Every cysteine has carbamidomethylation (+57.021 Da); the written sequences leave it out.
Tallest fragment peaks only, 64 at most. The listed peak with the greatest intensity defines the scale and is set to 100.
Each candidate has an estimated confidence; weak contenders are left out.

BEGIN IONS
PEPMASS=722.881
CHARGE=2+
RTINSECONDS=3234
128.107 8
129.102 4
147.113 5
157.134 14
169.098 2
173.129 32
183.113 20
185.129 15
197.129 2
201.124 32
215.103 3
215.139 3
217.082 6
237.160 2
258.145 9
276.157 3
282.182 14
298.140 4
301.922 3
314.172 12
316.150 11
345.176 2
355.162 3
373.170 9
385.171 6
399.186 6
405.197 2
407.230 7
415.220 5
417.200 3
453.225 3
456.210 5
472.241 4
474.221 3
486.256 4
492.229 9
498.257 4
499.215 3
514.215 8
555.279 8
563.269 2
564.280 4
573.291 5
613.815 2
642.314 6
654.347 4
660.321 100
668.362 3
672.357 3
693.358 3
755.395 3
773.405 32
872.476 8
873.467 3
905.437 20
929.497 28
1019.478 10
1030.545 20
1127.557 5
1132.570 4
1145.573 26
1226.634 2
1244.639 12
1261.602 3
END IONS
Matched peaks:
147.113,y1
276.157,y2
405.197,y3
492.229,y4
563.269,y5
660.321,y6
773.405,y7
872.476,y8
929.497,y9
1030.545,y10
1145.573,y11
1244.639,y12
201.124,b2
415.220,b4
573.291,b6
672.357,b7
129.102,y1-18
258.145,y2-18
474.221,y4-18
642.314,y6-18
755.395,y7-18
1127.557,y11-18
564.280,y11-18^2+
1226.634,y12-18
613.815,y12-18^2+
183.113,b2-18
282.182,b3-18
498.257,b5-18
555.279,b6-18
654.347,b7-18
173.129,a2
169.098,int(PA)
215.103,int(VD)
217.082,int(DT)
298.140,int(TVD-18)
316.150,int(TVD)
373.170,int(VDTG)
385.171,int(PASE)
417.200,int(TVDT)
514.215,int(PASEE)
Putative peptide: VTVDTGVIPASEEK
Chance of being right: 99%
Calculated monoisotopic mass: 1443.7457 Da
Intensity explained: 76%
Bonds covered: 12 of 13
Protein match: Eukaryotic translation initiation factor 5B (EIF5B, O60841)
Protein positions: 285-298
Measured neutral mass: 1443.747 Da
Residues the ladder does not order: V1-T2

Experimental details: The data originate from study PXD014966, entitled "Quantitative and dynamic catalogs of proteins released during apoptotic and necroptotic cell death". The sample is from Homo sapiens. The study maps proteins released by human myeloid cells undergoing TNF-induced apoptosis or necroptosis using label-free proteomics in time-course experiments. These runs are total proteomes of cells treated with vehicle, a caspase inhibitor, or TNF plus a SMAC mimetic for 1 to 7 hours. Conditions of this sample: time: 7 h; method: label-free. Enzyme used for proteolysis: trypsin. Fragmentation was done with HCD.